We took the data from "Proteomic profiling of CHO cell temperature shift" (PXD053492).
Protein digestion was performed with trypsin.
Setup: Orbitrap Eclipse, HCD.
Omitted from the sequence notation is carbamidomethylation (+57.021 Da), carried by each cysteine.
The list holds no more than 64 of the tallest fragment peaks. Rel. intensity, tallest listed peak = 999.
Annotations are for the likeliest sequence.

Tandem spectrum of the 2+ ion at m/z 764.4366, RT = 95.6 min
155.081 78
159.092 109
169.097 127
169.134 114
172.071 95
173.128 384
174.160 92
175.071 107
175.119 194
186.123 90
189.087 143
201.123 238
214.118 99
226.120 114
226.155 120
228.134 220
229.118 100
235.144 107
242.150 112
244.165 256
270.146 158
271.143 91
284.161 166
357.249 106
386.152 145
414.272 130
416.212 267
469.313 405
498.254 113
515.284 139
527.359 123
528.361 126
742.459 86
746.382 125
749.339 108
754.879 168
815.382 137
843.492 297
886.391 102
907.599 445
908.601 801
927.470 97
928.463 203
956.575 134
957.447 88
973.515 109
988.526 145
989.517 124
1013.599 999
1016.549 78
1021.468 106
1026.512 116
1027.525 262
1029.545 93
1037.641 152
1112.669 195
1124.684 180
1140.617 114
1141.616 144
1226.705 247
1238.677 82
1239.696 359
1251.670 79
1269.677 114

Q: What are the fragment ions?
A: 1013.60 -> y10, 843.49 -> y8, 416.21 -> b4, 244.17 -> y2, 1226.71 -> y12, 1112.67 -> y11, 284.16 -> b3-H2O, 189.09 -> b2, 515.28 -> b5, 956.58 -> y9, 226.16 -> y2-H2O, 498.25 -> b5-NH3, 357.25 -> y3

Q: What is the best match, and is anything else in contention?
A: STINVGLTSIANLPK
Chance of being right: 99%